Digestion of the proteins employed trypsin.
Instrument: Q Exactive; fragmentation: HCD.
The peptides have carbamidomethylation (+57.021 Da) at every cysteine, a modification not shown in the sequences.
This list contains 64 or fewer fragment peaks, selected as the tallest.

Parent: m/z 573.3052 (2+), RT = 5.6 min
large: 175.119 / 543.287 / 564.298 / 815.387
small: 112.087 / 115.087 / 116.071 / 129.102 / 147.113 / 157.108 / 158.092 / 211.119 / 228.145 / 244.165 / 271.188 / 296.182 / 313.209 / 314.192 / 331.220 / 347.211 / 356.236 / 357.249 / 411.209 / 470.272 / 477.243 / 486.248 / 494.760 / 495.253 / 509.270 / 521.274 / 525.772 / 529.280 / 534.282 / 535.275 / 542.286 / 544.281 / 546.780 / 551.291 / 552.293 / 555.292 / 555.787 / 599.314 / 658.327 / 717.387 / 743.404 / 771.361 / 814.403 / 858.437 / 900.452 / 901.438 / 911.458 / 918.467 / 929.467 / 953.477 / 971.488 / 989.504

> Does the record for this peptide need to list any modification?
No reportable modification.

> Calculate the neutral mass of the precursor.
1144.596 Da [(m/z − 1.00728) × 2].

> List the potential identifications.
ARLEETDRR, confident

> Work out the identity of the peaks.
imm R-NH3 at 112.087, y1-H2O at 157.108, y1-NH3 at 158.092, y1 at 175.119, b2-NH3 at 211.119, b2 at 228.145, y2-H2O at 313.209, y2-NH3 at 314.192, y2 at 331.220, b4 at 470.272, b8-H2O^2+ at 477.243, b8^2+ at 486.248, y4-H2O at 529.280, prec-H2O^2+ at 564.298, b5 at 599.314, y5-H2O at 658.327, b7 at 815.387, y7-H2O at 900.452, y7-NH3 at 901.438, y7 at 918.467, b8-H2O at 953.477, b8 at 971.488

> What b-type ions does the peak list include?
b2, b4, b5, b7 and b8.